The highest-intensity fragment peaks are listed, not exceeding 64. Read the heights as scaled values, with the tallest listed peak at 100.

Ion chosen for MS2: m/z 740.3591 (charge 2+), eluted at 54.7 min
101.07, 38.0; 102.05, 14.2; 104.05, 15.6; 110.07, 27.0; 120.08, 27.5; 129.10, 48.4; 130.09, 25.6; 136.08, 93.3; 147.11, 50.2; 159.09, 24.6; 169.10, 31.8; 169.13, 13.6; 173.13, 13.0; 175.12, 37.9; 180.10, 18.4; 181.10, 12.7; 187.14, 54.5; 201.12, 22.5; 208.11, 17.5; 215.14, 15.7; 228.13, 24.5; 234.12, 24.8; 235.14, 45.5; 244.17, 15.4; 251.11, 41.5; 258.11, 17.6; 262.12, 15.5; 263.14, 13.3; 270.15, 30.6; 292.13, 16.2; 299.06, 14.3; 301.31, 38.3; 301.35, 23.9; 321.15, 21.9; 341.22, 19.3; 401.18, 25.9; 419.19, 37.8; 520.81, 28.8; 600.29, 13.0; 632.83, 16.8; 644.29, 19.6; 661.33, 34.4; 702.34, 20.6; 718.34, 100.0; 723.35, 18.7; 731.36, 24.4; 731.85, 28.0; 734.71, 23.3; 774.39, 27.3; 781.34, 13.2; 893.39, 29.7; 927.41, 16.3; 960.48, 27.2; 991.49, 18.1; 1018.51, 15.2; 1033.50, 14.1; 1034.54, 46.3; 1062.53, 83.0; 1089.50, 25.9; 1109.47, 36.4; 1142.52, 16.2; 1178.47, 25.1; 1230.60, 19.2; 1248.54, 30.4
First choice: TIRSEGYFGMYR (prob. 85%) / VYQEWIQQEEK (prob. 10%)
The evidence is split between these peptides.
Elemental formula: C66H98N18O19S
Precursor error: +4.1 ppm
Matched intensity: 26%
Protein: Mitochondrial glutamate carrier 1 (Slc25a22, Q9D6M3)
Location: 56-67
Organism: Mus musculus
Observed mass: 1478.704 Da
Peak assignments, assuming the first:
immonium E 102.05
immonium M 104.05
immonium F 120.08
immonium Y 136.08
y1 175.12
a2 187.14
b2 215.14
y2-NH3 321.15
b11-H2O++ 644.29
prec-H2O++ 731.36
prec-NH3++ 731.85
y7 893.39
y9 1109.47
b10 1142.52
y10-NH3 1248.54

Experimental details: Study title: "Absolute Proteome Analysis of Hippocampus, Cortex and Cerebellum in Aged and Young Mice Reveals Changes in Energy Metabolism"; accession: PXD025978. Sample origin: Mus musculus. Sample details: strain: C57BL/10J; extract: SDS lysate, MED FASP LysC and trypsin digest. Digest: trypsin. Fragmentation: HCD; instrument: Q Exactive HF.